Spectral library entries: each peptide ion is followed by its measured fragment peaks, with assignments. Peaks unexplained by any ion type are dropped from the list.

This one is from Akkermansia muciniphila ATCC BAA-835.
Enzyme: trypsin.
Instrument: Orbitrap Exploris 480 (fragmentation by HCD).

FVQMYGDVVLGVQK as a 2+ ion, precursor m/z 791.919
101.071  590 = imm(Q)
104.053  200 = imm(M)
120.081  550 = imm(F)
129.102  679 = y1-H2O
136.076  287 = imm(Y)
147.113  118 = y1
219.149  788 = a2
228.135  151 = internal VQ
247.144  365 = b2
258.145  203 = y2-NH3
260.107  168 = internal QM
275.172  178 = y2
336.119  121 = internal YGD
374.241  112 = y3
375.203  1000 = b3
431.262  543 = y4
506.244  158 = b4
544.345  538 = y5
643.415  347 = y6
659.845  437 = y12-H2O++
718.386  248 = y13++
742.489  231 = y7
857.509  169 = y8
914.534  951 = y9
1077.594  958 = y10
1208.633  667 = y11
1319.669  178 = y12-NH3
1336.693  194 = y12
Conf.: 99%